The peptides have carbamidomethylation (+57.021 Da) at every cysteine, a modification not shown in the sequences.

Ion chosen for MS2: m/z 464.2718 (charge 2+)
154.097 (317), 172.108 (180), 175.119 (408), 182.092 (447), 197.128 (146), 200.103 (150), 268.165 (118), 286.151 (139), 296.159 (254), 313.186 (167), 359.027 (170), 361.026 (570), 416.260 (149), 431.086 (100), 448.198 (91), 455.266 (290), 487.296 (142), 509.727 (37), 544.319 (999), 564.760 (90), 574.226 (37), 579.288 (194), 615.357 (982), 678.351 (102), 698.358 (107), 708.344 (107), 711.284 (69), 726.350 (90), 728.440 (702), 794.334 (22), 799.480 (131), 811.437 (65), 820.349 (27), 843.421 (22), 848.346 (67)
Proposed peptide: QALAGAIQR
Estimated confidence: firm, 99%
Alternative assignments: none in contention
Formula: C39H70N14O12 | Monoisotopic mass: 926.5298 Da | Precursor mass error: -0.8 ppm | Intensity explained: 67% | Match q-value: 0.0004 | Order not shown by the fragments: I7-Q8
Peak annotations: 544.319 [y5], 615.357 [y6], 728.440 [y7], 182.092 [b2-H2O], 175.119 [y1], 455.266 [parent-H2O 2+], 296.159 [b3-NH3], 172.108 [a2], 313.186 [b3], 200.103 [b2], 416.260 [y3], 487.296 [y4], 286.151 [y2-NH3], 799.480 [y8]

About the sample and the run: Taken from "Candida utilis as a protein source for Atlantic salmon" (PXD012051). The sample was prepared from Salmo salar. Proteins were subjected to digestion with trypsin. What were the spectra measured on? Q Exactive.